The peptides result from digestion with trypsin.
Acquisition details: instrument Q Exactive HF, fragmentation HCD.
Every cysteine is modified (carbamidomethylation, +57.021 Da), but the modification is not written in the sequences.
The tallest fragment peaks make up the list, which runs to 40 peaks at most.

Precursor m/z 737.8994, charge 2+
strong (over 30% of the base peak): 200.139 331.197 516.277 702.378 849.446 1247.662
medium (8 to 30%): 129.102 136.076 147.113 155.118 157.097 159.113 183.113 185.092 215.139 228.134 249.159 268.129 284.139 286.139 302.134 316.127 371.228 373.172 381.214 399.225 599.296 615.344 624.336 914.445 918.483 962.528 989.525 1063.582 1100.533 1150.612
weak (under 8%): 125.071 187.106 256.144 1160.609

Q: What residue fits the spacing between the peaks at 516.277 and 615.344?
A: A gap of 99.067 fits valine (V), residue mass 99.068.

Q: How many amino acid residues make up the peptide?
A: 15 amino acid residues.

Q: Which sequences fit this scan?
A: NLPSTIFSVGGAPSK [0.99]

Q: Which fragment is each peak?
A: 147.11 y1 +K, 331.20 y3 +PS, 516.28 y6 +GGA, 615.34 y7 +V, 702.38 y8 +S, 849.45 y9 +F, 962.53 y10 +I, 1063.58 y11 +T, 1150.61 y12 +S, 1247.66 y13 +P, 624.34 y13++, 228.13 b2 +NL, 129.10 y1-H2O, 200.14 a2, 157.10 internal VG, 159.11 internal SV-CO, 185.09 internal PS, 187.11 internal SV, 215.14 internal TI, 268.13 internal PST-H2O, 286.14 internal PST, 399.23 internal LPST

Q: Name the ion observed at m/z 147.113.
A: Assignment for m/z 147.113: y1, i.e. the last residue (K), charge 1+.